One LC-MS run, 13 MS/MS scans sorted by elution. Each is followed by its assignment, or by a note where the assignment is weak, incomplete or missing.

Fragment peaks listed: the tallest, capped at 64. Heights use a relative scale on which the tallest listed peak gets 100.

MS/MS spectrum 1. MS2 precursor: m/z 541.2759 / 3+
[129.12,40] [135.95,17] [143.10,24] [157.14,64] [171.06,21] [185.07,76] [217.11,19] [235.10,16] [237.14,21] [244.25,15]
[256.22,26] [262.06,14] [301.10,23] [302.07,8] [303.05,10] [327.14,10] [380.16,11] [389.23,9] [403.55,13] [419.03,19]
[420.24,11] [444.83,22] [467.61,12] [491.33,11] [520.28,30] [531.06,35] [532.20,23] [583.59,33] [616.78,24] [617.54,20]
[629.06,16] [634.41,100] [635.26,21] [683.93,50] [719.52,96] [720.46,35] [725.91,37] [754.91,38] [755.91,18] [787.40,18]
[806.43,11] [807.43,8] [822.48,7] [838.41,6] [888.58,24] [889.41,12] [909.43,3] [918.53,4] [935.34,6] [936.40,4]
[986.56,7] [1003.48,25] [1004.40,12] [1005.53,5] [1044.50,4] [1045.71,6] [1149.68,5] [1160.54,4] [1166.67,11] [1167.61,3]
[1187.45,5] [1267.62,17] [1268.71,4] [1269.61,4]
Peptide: LAAVTYN[Deamidated]GVDNNKNK 0.95
Mods: deamidation on N7 | Molecular formula: C69H112N20O25 | Precursor neutral mass: 1620.806 Da
Fragment annotation: y1-H2O (129.12); imm Y (135.95); a2 (157.14); b2 (185.07); y2-NH3 (244.25); b3 (256.22); y3 (389.23); y8 2+ (444.83); y10 2+ (583.59); y11 2+ (634.41); y12 2+ (683.93); y13 2+ (719.52); y14 2+ (754.91); y8 (888.58); y8 isotope (889.41); y9-NH3 (986.56); y9 (1003.48); y9 isotope (1004.40); y10-NH3 (1149.68); y10 (1166.67); y10 isotope (1167.61); y11 (1267.62); y11 isotope (1268.71)

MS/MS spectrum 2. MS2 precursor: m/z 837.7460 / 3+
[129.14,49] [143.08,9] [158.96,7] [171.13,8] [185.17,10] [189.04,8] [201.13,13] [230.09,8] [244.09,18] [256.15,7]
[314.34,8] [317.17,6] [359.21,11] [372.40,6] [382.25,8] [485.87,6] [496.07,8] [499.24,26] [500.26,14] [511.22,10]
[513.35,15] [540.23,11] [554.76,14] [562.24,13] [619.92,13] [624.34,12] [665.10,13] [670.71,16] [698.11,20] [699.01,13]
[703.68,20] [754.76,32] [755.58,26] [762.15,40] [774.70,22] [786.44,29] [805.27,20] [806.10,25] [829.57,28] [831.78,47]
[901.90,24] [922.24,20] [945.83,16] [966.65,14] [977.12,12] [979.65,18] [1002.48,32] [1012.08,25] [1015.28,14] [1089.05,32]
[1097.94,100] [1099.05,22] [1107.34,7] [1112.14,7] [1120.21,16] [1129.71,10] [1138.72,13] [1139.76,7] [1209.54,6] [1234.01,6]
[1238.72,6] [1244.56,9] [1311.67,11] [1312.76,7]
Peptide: STKPPSSHSDIEELTDSSLPASPK picked at isotope +1 0.99
Mods: none | Molecular formula: C106H172N28O42 | Precursor neutral mass: 2510.216 Da (M+1 peak)
Fragment annotation: y1-H2O (129.14); b3 2+ (158.96); b2-H2O (171.13); b2 (189.04); y2 (244.09); b5 2+ (256.15); b3 (317.17); y5 (499.24); b5 (511.22); b20 3+ (703.68); b14 2+ (754.76); y8 (786.44); b15 2+ or b8-NH3 (805.27); p-H2O 3+ (831.78); y10 (1002.48); y21 2+ (1097.94); y12 (1244.56)

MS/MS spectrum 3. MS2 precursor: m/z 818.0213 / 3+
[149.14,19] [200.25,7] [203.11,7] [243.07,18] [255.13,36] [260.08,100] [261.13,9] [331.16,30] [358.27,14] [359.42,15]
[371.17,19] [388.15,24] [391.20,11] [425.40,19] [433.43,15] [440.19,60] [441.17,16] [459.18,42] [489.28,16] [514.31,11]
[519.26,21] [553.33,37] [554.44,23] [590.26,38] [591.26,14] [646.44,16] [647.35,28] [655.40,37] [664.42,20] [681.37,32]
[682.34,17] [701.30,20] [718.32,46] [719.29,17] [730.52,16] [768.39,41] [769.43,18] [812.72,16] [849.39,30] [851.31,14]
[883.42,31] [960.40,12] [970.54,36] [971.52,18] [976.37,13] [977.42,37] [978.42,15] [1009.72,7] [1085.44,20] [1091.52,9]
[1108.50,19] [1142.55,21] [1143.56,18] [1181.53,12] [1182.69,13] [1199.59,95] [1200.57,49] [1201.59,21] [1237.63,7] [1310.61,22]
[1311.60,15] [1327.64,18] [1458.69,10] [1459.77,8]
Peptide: MQAQMQMQM[Oxidation]QGGDSDSGALGQHV picked at isotope +1 0.85
Mods: oxidation on M9 | Molecular formula: C95H155N31O37S4 | Precursor neutral mass: 2451.042 Da (M+1 peak)
Fragment annotation: b2-NH3 (243.07); y2 (255.13); b2 (260.08); b3 (331.16); b7 2+ (425.40); y4 (440.19); b4 (459.18); b8 2+ (489.28); y5 (553.33); b5 (590.26); b5 isotope (591.26); b11-H2O 2+ (646.44); b11 2+ (655.40); y14 2+ (664.42); y7 (681.37); y7 isotope (682.34); b6-NH3 (701.30); b6 (718.32); b6 isotope (719.29); y8 (768.39); y8 isotope (769.43); b7 (849.39); y9 (883.42); b8-NH3 (960.40); y10 (970.54); y10 isotope (971.52); b8 (977.42); b8 isotope (978.42); y11 (1085.44); y12 (1142.55); y12 isotope (1143.56); y13-H2O (1181.53); y13 (1199.59); y13 isotope (1200.57); y14-NH3 (1310.61); y14-NH3 isotope (1311.60); y14 (1327.64)

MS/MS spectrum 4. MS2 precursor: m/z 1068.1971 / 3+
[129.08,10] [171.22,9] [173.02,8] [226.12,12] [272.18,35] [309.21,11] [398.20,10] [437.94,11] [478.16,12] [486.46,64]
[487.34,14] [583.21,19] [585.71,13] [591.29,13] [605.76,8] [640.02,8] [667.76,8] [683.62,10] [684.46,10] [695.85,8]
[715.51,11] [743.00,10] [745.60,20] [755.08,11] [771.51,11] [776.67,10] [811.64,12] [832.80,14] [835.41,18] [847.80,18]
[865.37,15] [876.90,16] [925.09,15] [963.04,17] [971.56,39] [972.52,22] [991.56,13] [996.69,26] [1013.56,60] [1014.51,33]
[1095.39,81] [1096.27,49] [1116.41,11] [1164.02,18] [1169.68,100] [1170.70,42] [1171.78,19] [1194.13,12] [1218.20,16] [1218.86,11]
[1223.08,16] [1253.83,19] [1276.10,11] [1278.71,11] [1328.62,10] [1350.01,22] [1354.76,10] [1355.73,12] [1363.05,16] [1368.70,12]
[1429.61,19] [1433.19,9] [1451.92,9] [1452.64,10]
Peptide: LSNQGAEKGQPPAATGPGADGQPTPPWITMAR picked at isotope +1 0.85
Mods: none | Molecular formula: C138H217N41O45S | Precursor neutral mass: 3201.569 Da (M+1 peak)
Fragment annotation: y7 2+ (437.94); y4 (478.16); y8 2+ (486.46); y5 (591.29); b13 2+ (640.02); b16-H2O 2+ (745.60); y16 2+ (847.80); y17 2+ (876.90); y8 (971.56); y8 isotope (972.52); b10 (1013.56); b10 isotope (1014.51); y22 2+ (1095.39); b24 2+ (1116.41); y10 (1169.68); y10 isotope (1170.70); b13 (1278.71); y12 (1354.76); b28 2+ (1363.05)

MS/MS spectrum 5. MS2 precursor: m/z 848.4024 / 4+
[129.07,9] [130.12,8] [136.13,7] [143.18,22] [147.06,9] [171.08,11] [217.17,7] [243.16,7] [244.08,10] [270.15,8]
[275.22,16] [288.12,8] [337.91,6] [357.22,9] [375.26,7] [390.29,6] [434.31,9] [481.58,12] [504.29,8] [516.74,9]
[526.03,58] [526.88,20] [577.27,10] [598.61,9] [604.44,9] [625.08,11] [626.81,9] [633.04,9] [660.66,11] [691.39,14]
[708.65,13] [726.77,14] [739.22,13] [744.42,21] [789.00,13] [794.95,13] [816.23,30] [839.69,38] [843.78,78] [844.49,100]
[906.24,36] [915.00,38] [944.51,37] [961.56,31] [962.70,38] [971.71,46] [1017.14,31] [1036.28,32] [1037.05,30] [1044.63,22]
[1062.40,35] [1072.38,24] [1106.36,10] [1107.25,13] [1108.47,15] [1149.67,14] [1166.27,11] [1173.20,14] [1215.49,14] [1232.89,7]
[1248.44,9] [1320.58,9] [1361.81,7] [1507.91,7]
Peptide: EMNEFIHREQNSLSLLEASEADGDAVNDKK picked at isotope +1 0.65; alternatively EMNEFIHREQN[Deamidated]SLSLLEASEADGDAVNDKK 0.10; alternatively EMNEFIHREQNSLSLLEASEADGDAVN[Deamidated]DKK 0.05
Precursor neutral mass: 3389.580 Da (M+1 peak)
Fragment annotation under the best match: y1-H2O (129.07); y1 (147.06); b2-H2O (243.16); y2 (275.22); y6 2+ (337.91); b3-H2O (357.22); b3 (375.26); y3 (390.29); y9 2+ (481.58); y10 2+ (516.74); y12 2+ (625.08); b17 3+ (691.39); p-H2O 4+ (843.78); b24 3+ or b15-H2O 2+ (906.24); b15 2+ (915.00); y9 (961.56); b16 2+ (971.71); b17 2+ (1036.28); b21 2+ (1215.49); y12 (1248.44)

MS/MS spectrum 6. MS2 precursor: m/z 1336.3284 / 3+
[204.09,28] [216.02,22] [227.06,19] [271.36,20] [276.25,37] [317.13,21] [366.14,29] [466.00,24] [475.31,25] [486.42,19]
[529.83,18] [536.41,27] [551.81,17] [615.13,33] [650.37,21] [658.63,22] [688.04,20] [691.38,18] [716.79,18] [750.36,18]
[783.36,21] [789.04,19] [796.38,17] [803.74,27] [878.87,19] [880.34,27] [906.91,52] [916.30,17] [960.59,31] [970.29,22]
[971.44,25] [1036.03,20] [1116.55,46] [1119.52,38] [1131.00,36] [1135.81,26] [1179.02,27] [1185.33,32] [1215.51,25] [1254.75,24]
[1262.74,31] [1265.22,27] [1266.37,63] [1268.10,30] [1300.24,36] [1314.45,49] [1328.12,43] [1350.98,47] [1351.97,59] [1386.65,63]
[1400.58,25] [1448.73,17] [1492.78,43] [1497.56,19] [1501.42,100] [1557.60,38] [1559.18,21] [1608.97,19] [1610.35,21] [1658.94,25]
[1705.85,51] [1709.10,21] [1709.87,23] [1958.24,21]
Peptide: TNTSSVTTTITQATATANTANTENSPQALHN[Deamidated]SQFLLTR 0.30; alternatively TNTSSVTTTITQATATANTANTENSPQALHNSQ[Deamidated]FLLTR 0.20; alternatively TNTSSVTTTITQATATANTANTENSPQ[Deamidated]ALHNSQFLLTR 0.05
The fragments leave the site open.
Precursor neutral mass: 4005.963 Da
Fragment annotation under the best match: b2 (216.02); y2 (276.25); b3 (317.13); b7 (691.38); y18 2+ (1036.03); y9 (1116.55); y21 2+ (1179.02); y23 2+ (1265.22); y25 2+ (1350.98); y26 2+ (1386.65); y28 2+ (1501.42); y29 2+ (1557.60); y31 2+ (1658.94)

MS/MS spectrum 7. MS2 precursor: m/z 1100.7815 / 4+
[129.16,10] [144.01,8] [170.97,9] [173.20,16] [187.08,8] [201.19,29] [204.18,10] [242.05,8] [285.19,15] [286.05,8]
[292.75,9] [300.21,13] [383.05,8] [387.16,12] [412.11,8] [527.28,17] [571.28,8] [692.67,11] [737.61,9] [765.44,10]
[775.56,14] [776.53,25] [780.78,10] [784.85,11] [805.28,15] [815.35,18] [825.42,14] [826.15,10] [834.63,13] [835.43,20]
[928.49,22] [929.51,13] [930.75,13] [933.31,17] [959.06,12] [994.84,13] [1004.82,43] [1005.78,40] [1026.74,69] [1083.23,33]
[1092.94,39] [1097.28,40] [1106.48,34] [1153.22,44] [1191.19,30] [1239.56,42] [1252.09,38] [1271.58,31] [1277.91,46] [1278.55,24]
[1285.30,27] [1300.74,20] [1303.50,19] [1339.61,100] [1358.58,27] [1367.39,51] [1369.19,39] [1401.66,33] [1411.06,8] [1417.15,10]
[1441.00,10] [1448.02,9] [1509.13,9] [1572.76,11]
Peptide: FHIESAQDPDVGANSVQTYELSPSEHFELDLKPLQENSK picked at isotope +1 0.85
Mods: none | Molecular formula: C193H292N50O68 | Precursor neutral mass: 4399.097 Da (M+1 peak)
Fragment annotation: y1-H2O (129.16); b2 (285.19); b4 (527.28); y20 3+ or y13 2+ (780.78); b15 2+ (784.85); y7 (815.35); b16 2+ (834.63); y21 3+ (835.43); b8 (928.49); b8 isotope (929.51); y19-H2O 2+ (1097.28); y19 2+ (1106.48); b31 3+ (1153.22); b11 (1239.56); y21 2+ (1252.09); b26-H2O 2+ (1411.06)

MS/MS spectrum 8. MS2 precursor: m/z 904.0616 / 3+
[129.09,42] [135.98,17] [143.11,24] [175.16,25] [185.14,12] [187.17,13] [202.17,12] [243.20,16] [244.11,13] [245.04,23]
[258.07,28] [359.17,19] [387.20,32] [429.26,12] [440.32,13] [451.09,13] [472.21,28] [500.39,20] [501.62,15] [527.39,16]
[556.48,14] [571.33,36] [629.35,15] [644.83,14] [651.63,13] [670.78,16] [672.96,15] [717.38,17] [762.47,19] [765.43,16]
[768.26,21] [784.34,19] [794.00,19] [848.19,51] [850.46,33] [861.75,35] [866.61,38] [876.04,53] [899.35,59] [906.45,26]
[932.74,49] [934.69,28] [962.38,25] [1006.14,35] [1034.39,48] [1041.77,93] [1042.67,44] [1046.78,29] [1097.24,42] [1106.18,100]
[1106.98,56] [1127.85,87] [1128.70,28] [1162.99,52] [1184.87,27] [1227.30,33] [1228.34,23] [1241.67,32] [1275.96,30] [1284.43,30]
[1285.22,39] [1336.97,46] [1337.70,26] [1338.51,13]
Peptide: AADELEAFLGGGAPGSRHPGGGDYEEL + a calcium ion in place of two protons (+37.947 Da) (site open) 0.40
Precursor neutral mass: 2709.163 Da
Fragment annotation: imm Y (135.98); b2 (143.11); y2-H2O (243.20); b3 (258.07); a4 (359.17); b4 (387.20); a5 (472.21); b5 (500.39); y15 3+ (527.39); y10 2+ (556.48); b6 (629.35); y18 2+ (876.04); y19 2+ (932.74); y20 2+ (1006.14); y21 2+ (1041.77); y22 2+ (1106.18); y23 2+ (1162.99); y24 2+ (1227.30); y25 2+ (1284.43)

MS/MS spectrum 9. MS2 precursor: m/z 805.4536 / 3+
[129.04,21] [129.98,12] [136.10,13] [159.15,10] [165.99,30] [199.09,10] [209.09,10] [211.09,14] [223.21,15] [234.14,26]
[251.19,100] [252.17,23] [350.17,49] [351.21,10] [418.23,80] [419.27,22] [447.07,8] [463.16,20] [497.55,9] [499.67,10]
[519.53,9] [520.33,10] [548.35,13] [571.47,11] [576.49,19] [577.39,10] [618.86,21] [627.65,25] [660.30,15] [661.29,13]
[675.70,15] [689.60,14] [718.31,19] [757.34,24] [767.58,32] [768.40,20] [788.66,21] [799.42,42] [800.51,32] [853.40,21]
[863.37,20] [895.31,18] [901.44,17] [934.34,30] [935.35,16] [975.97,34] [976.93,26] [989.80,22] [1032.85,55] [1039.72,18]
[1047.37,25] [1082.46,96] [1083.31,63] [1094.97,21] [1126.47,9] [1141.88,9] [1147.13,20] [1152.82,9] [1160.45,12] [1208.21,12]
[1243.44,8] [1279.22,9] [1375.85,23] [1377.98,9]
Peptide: IHVLLLVLHGGTILDTGAGDPSSK picked at isotope +1 0.99
Mods: none | Molecular formula: C108H181N29O33 | Precursor neutral mass: 2413.339 Da (M+1 peak)
Fragment annotation: y1-H2O (129.04); y2 (234.14); b2 (251.19); b3 (350.17); b3 isotope (351.21); y4 (418.23); y4 isotope (419.27); b4 (463.16); b10 2+ or a5 (548.35); b5 (576.49); b12 2+ (627.65); y14 2+ or b20-H2O 3+ (660.30); b6 (689.60); y8 (718.31); y16 2+ (757.34); y23 3+ (767.58); b7 (788.66); p-H2O 3+ (799.42); y18 2+ (863.37); b8 (901.44); y10 (934.34); y10 isotope (935.35); y20 2+ (975.97); b20-H2O 2+ (989.80); y21 2+ (1032.85); y11 or b21 2+ (1047.37); y22 2+ (1082.46); b11 (1152.82); y12 (1160.45); y15 (1375.85)

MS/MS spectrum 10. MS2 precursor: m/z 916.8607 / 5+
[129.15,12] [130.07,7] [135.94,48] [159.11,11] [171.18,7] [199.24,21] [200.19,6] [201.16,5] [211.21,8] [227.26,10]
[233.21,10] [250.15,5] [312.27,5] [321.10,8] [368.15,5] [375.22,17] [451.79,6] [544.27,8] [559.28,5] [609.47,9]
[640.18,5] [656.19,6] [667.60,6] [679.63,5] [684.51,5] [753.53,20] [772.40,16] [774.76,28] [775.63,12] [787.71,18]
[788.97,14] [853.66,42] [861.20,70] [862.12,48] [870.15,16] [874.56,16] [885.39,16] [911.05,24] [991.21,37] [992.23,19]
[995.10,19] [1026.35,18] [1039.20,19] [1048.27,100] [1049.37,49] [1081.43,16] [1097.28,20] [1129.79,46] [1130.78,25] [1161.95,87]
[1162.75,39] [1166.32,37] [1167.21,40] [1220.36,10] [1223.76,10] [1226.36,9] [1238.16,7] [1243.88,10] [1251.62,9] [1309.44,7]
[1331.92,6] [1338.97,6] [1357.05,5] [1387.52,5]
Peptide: YDYLGDRRPVPAGLFPYNYPSSPTVHDKMDELLDLQLQR picked at isotope +1 0.90
Mods: none | Molecular formula: C207H312N54O62S | Precursor neutral mass: 4579.267 Da (M+1 peak)
Fragment annotation: imm Y (135.94); y4 (544.27); b19 3+ (753.53); y6 (772.40); y20 3+ (774.76); b14 2+ (787.71); b15 2+ (861.20); y7 (885.39); b17 2+ (991.21); y17 2+ (1026.35); b18 2+ (1048.27); b19 2+ (1129.79); y20 2+ (1161.95)

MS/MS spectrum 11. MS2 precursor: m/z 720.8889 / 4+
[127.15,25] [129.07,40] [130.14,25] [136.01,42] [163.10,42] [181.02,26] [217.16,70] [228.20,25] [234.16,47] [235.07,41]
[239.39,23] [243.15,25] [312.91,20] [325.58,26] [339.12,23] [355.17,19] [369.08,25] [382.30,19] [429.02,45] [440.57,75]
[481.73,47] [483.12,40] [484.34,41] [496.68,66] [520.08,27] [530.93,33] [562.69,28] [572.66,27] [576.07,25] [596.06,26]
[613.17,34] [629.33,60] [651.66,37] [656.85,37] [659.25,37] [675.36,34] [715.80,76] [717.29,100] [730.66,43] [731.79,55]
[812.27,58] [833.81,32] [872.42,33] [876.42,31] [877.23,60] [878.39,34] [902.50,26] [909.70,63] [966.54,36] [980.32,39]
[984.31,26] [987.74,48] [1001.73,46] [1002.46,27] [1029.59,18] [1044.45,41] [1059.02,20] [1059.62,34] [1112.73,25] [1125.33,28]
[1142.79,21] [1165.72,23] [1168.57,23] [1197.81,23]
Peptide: AHDRAVLDSYEYFAVLAAKELGISIK picked at isotope +1 0.90
Mods: none | Molecular formula: C132H207N33O39 | Precursor neutral mass: 2879.526 Da (M+1 peak)
Fragment annotation: y1-H2O (129.07); imm Y (136.01); a2 (181.02); y2-NH3 (243.15); b6 2+ (325.58); b7 2+ (382.30); b11 2+ (629.33); y13 2+ (656.85); y14 2+ (730.66); y15 2+ (812.27); y16 2+ (876.42); y18 2+ (1001.73); y10 (1029.59); y19 2+ (1059.02); y11 (1142.79)

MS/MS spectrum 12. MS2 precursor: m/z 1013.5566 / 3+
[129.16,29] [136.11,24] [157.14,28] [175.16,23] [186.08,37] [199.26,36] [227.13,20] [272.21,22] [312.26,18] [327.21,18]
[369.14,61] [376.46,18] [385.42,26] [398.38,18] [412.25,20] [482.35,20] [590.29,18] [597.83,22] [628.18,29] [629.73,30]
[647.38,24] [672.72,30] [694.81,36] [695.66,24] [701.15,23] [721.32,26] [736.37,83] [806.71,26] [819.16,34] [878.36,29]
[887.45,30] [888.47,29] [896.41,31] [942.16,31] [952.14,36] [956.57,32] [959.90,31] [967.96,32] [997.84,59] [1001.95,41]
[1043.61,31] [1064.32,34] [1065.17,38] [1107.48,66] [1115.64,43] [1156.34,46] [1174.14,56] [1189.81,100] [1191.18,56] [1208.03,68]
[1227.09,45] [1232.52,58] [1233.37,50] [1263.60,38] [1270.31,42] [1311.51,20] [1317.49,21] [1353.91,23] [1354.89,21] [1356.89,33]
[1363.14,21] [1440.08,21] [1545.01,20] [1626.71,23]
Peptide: VIAKNAAGAISKPSDSTGPITAKDEVELPR picked at isotope +3 0.60; alternatively LLGQTSGLATGSRLVTQEVDDLRVIPGSR 0.15
More than one sequence is compatible with the scan.
Precursor neutral mass: 3037.648 Da (M+3 peak)
Fragment annotation under the best match: y1-H2O (157.14); y1 (175.16); y2 (272.21); y3 (385.42); b4 (412.25); b17 2+ (806.71); y28 3+ (942.16); y18 2+ (956.57); y20 2+ (1064.32); y22 2+ (1156.34)

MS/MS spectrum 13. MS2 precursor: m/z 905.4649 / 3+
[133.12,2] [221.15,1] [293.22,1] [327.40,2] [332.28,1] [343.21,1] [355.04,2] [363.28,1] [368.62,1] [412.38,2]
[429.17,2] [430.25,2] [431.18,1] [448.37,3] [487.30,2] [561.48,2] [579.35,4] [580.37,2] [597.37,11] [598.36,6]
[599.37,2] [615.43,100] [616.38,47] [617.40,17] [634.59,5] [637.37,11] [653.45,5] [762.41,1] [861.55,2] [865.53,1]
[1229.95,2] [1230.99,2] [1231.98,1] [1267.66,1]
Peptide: ALFVISMSDNGAQIYELVAQTVSEK picked at isotope +1 0.90
Mods: none | Molecular formula: C120H193N29O40S | Precursor neutral mass: 2713.373 Da (M+1 peak)
Fragment annotation: b3 (332.28)

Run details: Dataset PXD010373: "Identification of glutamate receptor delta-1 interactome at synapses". The sample was taken from Mus musculus. The study maps proteins that bind the glutamate receptor delta-1 (GluD1) at developing synapses, to explain how it organises inhibitory synapses. GluD1 was immunoprecipitated from synaptic membrane fractions of postnatal day 15 mouse brains in three independent replicates, each compared with a control pull-down using total rabbit IgG. Conditions of this sample: strain: Swiss; material: brain synaptic membrane fraction; time: postnatal day 15; extract: immunoprecipitation, on-bead tryptic digest. The enzyme used for digestion was trypsin. These are HCD spectra acquired on Orbitrap Fusion Lumos. Expect fragment mass errors of up to 0.5 m/z.